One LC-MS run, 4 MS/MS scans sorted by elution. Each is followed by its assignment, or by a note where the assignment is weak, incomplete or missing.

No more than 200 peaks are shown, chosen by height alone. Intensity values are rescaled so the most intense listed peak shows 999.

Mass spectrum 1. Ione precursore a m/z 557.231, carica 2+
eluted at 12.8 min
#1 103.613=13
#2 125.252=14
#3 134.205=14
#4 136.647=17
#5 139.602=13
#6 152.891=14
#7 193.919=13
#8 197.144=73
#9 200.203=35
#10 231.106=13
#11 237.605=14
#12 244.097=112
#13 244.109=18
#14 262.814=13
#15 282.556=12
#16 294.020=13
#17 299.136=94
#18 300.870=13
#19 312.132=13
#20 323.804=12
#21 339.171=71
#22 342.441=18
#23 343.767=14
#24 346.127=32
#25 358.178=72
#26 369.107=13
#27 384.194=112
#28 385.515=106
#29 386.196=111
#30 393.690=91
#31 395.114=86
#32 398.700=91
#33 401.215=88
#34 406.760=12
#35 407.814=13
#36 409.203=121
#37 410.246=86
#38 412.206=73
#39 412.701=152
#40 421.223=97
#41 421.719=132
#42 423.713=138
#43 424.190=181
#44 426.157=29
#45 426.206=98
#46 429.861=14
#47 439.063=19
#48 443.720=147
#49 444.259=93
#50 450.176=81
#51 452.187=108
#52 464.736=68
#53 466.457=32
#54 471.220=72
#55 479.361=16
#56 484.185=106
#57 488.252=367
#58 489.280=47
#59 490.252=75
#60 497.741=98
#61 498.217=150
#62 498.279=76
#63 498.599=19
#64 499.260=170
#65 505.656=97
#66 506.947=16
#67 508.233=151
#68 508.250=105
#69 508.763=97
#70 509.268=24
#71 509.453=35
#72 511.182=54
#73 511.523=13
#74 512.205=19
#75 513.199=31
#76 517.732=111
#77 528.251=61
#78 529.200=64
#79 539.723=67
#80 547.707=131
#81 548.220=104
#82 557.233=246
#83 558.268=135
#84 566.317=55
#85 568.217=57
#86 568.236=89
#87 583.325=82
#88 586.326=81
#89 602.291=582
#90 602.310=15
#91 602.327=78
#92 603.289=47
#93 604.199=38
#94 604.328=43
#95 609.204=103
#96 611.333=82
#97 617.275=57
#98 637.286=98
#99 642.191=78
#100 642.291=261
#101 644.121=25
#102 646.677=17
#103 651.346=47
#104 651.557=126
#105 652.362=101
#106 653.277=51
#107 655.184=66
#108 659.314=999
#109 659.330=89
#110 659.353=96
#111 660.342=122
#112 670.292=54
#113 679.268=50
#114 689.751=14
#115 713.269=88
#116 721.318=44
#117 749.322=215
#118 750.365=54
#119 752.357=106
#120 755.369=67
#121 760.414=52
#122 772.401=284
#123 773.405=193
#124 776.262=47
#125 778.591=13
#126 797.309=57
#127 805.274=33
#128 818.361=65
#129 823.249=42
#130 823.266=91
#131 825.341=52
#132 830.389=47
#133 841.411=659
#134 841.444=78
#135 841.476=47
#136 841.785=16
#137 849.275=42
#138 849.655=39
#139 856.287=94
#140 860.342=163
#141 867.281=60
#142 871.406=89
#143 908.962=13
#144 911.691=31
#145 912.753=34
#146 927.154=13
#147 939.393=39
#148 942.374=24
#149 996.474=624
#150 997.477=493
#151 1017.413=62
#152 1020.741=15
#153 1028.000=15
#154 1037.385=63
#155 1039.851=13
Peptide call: SSS(+79.97)LGNSPER - 0.45 or S(+79.97)SSLGNSPER - 0.30 or SS(+79.97)SLGNSPER - 0.25
Too few site-determining ions to place the modification firmly.
From protein: Alpha-tubulin N-acetyltransferase 1 (ATAT1, Q5SQI0); Position in protein: 270-279; Species: Homo sapiens; Neutral mass: 1112.447 Da
Fragment annotation for the leading candidate:
401.215,y3
488.252,y4
602.291,y5
659.314,y6
772.401,y7
939.393,y8
384.194,y3-17
471.220,y4-17
642.291,y6-17
755.369,y7-17
841.411,y8-98
464.736,y9-98(2+)
244.097,b3-98
528.251,b6-98
508.250,prec-98(2+)
557.233,prec(2+)
299.136,internal-NSP
603.289,y5+i
773.405,y7+i

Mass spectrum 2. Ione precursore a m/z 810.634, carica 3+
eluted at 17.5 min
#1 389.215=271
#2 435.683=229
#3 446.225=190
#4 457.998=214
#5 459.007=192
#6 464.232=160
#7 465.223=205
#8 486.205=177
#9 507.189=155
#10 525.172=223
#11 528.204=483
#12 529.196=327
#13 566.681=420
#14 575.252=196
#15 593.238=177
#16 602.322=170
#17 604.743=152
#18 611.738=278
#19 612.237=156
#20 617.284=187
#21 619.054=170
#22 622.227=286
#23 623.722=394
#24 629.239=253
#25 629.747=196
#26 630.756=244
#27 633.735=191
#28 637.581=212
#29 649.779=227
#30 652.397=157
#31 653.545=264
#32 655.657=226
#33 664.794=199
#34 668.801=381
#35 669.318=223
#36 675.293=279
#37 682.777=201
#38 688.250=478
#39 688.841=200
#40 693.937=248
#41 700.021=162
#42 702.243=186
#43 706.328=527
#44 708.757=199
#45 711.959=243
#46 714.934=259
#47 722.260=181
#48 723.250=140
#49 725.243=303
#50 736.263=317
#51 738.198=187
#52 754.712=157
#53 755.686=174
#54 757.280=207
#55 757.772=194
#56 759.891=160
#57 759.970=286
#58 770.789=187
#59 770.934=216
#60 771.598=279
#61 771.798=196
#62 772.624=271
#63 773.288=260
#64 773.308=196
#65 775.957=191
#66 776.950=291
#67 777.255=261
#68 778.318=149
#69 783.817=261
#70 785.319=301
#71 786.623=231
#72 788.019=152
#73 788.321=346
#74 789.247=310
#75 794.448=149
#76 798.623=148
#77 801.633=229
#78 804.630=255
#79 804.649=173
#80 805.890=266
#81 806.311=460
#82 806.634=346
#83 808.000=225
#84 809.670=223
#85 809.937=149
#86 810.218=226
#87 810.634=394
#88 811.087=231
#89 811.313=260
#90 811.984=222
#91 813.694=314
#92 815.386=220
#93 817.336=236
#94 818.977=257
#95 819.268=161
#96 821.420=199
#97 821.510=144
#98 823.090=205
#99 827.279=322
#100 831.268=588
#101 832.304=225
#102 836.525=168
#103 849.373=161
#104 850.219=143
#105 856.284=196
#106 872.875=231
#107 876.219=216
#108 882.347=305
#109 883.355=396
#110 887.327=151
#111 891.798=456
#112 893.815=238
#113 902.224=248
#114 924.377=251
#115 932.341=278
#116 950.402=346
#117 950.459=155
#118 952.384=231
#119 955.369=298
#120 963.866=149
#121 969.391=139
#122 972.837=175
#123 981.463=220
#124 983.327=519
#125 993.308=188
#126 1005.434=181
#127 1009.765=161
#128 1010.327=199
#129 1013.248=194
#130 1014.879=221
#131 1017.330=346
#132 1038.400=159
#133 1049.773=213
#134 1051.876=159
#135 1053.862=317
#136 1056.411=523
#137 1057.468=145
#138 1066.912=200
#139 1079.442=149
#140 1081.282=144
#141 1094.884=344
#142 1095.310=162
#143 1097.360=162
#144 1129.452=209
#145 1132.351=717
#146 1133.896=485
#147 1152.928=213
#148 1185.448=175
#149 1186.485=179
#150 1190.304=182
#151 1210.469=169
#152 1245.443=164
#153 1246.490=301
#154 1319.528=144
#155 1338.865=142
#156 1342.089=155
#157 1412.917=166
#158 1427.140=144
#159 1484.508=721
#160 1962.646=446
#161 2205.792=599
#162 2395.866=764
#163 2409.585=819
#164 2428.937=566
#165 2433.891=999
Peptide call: KDEC(+57.02)S(+79.97)SETDLESSC(+57.02)EETESK - 0.30 or KDEC(+57.02)SS(+79.97)ETDLESSC(+57.02)EETESK - 0.25
Too few site-determining ions to place the modification firmly.
Neutral mass: 2428.880 Da
Fragment annotation for the leading candidate:
464.232,y4
882.347,y7
969.391,y8
1056.411,y9
1185.448,y10
593.238,y10(2+)
649.779,y11(2+)
1017.330,b8
1132.351,b9
566.681,b9(2+)
1245.443,b10
446.225,y4-18
1038.400,y9-18
722.260,b12-18(2+)
1133.896,b19-17(2+)
804.630,prec-18(3+)
810.634,prec(3+)

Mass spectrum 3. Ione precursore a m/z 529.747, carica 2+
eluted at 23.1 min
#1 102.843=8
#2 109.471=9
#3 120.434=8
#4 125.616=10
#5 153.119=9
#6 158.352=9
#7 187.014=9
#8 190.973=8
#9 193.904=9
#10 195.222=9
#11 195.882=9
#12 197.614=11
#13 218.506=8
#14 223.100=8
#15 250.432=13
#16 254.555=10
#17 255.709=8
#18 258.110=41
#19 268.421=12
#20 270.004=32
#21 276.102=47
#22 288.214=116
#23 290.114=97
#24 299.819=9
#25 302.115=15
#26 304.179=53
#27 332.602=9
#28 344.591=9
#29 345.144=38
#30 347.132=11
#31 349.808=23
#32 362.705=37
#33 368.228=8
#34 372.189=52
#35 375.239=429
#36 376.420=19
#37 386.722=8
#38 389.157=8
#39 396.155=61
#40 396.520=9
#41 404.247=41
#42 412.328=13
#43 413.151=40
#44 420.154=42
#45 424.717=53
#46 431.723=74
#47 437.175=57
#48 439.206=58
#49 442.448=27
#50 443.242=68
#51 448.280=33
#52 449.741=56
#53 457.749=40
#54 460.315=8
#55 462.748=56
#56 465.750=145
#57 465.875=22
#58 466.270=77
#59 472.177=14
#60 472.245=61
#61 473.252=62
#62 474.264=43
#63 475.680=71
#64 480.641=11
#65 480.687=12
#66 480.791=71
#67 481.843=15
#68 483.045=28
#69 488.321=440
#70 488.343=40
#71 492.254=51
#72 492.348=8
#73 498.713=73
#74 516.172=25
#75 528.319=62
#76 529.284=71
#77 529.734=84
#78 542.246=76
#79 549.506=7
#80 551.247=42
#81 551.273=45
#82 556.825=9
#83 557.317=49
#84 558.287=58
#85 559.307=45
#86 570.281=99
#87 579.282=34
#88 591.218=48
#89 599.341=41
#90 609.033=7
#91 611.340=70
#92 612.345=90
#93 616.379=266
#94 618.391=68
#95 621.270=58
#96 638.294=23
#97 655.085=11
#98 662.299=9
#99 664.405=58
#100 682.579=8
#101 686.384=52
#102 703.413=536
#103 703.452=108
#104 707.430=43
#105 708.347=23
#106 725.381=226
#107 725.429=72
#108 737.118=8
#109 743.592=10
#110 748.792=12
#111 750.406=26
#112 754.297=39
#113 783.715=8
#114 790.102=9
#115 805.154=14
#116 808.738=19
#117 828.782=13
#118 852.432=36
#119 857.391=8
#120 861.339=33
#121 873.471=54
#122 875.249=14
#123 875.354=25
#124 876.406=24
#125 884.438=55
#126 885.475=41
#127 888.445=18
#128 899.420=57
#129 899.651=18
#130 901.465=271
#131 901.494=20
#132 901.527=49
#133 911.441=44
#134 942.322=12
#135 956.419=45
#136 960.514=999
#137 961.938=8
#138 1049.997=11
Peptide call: S(+79.97)STSQISLR - 0.50 or SS(+79.97)TSQISLR - 0.35 or SST(+79.97)SQISLR - 0.10
Too few site-determining ions to place the modification firmly.
From protein: Pecanex-like protein 1 (PCNX1, Q96RV3); Position in protein: 2151-2159; Species: Homo sapiens; Neutral mass: 1057.479 Da
Fragment annotation for the leading candidate:
375.239,y3
488.321,y4
616.379,y5
703.413,y6
599.341,y5-17
686.384,y6-17
873.471,y8-18
258.110,b3-98
345.144,b4-98

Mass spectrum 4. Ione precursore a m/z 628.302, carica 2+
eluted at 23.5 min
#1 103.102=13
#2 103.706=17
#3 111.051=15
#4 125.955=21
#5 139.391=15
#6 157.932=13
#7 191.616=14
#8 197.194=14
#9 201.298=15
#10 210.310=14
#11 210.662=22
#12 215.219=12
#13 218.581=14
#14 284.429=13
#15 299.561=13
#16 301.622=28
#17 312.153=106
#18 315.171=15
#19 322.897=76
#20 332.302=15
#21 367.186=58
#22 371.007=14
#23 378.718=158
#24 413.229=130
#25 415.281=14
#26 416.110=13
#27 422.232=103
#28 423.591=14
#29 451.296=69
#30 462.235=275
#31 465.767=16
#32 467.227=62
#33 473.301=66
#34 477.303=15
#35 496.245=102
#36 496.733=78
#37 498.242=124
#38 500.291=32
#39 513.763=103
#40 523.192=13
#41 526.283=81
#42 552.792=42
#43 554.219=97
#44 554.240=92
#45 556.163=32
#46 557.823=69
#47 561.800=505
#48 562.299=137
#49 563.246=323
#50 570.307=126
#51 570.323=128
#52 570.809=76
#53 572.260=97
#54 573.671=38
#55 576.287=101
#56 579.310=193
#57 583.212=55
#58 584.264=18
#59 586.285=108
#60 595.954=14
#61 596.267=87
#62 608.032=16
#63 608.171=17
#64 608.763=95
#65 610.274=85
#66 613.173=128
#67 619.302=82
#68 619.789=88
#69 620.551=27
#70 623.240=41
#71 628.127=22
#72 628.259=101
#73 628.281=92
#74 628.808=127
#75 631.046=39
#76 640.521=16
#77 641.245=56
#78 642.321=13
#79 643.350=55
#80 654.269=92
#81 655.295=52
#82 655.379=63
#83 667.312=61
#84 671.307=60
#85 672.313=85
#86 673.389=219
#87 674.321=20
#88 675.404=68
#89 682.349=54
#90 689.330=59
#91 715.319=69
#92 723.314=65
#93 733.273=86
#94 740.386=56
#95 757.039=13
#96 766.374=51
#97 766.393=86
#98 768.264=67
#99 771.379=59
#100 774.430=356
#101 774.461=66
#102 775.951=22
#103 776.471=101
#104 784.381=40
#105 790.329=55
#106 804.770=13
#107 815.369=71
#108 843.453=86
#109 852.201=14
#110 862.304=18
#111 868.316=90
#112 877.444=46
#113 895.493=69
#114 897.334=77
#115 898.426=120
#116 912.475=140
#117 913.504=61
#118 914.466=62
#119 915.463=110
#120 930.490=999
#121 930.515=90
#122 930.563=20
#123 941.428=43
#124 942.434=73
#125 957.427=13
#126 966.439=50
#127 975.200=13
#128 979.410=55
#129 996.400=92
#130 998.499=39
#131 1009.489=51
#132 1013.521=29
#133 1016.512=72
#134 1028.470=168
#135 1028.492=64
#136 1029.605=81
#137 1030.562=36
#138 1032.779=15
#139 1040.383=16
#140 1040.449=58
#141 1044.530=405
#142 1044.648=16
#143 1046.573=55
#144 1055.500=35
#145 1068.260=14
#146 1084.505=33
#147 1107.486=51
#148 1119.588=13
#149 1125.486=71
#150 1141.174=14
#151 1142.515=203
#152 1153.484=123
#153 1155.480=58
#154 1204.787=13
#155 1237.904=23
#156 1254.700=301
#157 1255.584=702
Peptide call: LNSS(+79.97)TEANVIK - 0.95
Mods: phosphorylation on S4; From protein: Nuclear receptor coactivator 7 (NCOA7, Q8NI08); Position in protein: 593-603; Species: Homo sapiens; Neutral mass: 1254.589 Da
Fragment annotation:
473.301,y4
673.389,y6
774.430,y7
941.428,y8
1028.470,y9
1142.515,y10
315.171,b3
583.212,b5
897.334,b8
996.400,b9
655.379,y6-18
378.718,y7-18(2+)
843.453,y8-98
422.232,y8-98(2+)
930.490,y9-98
1044.530,y10-98
1125.486,y10-17
563.246,y10-17(2+)
898.426,b9-98
579.310,prec-98(2+)
619.302,prec-18(2+)
619.789,prec-17(2+)
1255.584,prec

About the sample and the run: The biological material was derived from Homo sapiens. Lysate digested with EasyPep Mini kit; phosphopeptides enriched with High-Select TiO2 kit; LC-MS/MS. Protease: trypsin.